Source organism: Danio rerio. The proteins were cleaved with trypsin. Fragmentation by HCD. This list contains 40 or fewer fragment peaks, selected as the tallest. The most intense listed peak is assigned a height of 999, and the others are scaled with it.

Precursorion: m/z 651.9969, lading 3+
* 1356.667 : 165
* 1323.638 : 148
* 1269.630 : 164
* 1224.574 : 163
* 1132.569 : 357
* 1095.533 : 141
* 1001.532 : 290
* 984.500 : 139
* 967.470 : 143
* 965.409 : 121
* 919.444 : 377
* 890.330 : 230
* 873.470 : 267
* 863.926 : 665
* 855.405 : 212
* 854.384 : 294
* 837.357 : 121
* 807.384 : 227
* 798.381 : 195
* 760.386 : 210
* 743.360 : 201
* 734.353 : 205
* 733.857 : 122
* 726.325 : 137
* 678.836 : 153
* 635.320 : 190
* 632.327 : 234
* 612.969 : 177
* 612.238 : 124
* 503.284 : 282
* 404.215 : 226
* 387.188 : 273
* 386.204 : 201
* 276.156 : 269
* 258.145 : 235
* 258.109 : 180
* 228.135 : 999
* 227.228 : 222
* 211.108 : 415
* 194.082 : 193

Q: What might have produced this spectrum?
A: VQLEQSHMQLQEVQEK - firm, 99%

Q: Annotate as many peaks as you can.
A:
276.156  y2+
404.215  y3+
503.284  y4+
632.327  y5+
760.386  y6+
873.470  y7+
1001.532  y8+
1132.569  y9+
1269.630  y10+
635.320  y10++
1356.667  y11+
678.836  y11++
807.384  y13++
863.926  y14++
228.135  b2+
258.145  y2-H2O+
386.204  y3-H2O+
387.188  y3-NH3+
743.360  y6-NH3+
984.500  y8-NH3+
733.857  y12-H2O++
734.353  y12-NH3++
798.381  y13-H2O++
919.444  y15-NH3++
211.108  b2-NH3+
258.109  internal EQ

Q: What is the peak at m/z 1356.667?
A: m/z 1356.667 represents y11+, namely the last 11 residues (SHMQLQEVQEK), charge 1+.

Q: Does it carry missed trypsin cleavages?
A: There are none.